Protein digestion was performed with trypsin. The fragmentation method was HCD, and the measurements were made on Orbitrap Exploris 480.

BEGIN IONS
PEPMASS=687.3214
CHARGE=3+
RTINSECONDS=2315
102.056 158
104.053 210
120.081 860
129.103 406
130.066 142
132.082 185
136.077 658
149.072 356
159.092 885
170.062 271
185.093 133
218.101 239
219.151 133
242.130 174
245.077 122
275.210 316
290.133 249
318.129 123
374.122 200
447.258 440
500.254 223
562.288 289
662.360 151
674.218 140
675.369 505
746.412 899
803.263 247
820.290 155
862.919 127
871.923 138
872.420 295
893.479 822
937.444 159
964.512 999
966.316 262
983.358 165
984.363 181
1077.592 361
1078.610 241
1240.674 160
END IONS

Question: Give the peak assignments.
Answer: 102.056 [immonium E], 104.053 [immonium M], 120.081 [immonium F], 129.103 [y1-H2O], 136.077 [immonium Y], 159.092 [immonium W], 245.077 [int. ED], 275.210 [y2], 290.133 [a2], 318.129 [b2], 374.122 [int. EDE], 447.258 [y4], 562.288 [y5], 675.369 [y6], 746.412 [y7], 820.290 [b6], 862.919 [y15-H2O^2], 871.923 [y15^2], 893.479 [y8], 937.444 [y16^2], 964.512 [y9], 983.358 [b7], 984.363 [b7 M+1], 1077.592 [y10], 1240.674 [y11]

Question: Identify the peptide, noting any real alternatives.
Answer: WMEDEEYLAFALDGDKK (0.99)

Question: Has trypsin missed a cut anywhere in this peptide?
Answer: Yes, 1: after K16.

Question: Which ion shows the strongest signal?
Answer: The m/z 964.512 peak is y9, meaning the last 9 residues (AFALDGDKK), charge 1+.

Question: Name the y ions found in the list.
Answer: y2, y4, y5, y6, y7, y8, y9, y10, y11, y15 and y16.

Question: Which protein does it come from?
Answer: Glycogen debranching enzyme (Alpha-1,6-glucosidase) (SAMN02745219_02885, A0A1M6KH31, Desulfofundulus thermosubterraneus), residues 506 to 522.